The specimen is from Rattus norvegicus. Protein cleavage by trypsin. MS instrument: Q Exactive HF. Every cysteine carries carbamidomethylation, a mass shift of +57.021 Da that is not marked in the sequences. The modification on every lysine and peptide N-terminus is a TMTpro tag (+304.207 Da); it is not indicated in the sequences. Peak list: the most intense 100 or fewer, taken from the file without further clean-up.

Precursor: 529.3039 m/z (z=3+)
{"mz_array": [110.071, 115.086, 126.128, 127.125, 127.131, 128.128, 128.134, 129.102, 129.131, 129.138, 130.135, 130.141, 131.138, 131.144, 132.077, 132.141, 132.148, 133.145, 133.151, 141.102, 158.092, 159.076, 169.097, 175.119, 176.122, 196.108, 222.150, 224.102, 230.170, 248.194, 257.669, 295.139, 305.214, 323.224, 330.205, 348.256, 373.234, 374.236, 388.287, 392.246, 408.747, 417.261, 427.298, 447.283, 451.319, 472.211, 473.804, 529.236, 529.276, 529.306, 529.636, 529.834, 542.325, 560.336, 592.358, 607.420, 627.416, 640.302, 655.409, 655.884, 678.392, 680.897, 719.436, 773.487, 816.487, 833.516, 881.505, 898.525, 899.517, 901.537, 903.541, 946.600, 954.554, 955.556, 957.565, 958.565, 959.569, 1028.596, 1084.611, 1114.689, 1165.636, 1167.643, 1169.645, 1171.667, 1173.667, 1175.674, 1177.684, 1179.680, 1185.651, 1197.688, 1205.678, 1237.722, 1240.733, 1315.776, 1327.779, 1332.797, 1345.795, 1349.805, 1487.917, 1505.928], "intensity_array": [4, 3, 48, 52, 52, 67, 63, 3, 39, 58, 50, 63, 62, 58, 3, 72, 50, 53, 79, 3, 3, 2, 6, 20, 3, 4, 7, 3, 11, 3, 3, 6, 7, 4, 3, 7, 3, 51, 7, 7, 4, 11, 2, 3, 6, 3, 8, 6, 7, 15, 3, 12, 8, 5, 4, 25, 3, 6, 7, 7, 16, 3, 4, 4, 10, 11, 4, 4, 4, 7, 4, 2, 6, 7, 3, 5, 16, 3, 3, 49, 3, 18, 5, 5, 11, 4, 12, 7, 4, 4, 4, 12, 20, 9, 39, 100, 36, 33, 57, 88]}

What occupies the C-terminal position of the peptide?
Residue: arginine (R).

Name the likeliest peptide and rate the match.
S(ph)PALPEKR (confident)

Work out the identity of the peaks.
133.151 tag reporter, 132.141 tag reporter, 128.128 tag reporter, 130.141 tag reporter, 128.134 tag reporter, 131.138 tag reporter, 131.144 tag reporter, 129.138 tag reporter, 133.145 tag reporter, 127.131 tag reporter, 127.125 tag reporter, 132.148 tag reporter, 130.135 tag reporter, 1114.689 y7, 126.128 tag reporter, 129.131 tag reporter, 607.420 y2, 175.119 y1, 529.306 precursor+++, 833.516 y4, 417.261 y4++, 816.487 y4-NH3, 473.804 y5++, 542.325 b3-H3PO4, 655.409 b4-H3PO4, 305.214 intact tag, 640.302 b3, 408.747 y4-NH3++, 881.505 b6-H3PO4, 719.436 y3-NH3, 472.211 b1, 176.122 y1 isotope, 158.092 y1-NH3, 529.636 precursor+++ isotope, 946.600 y5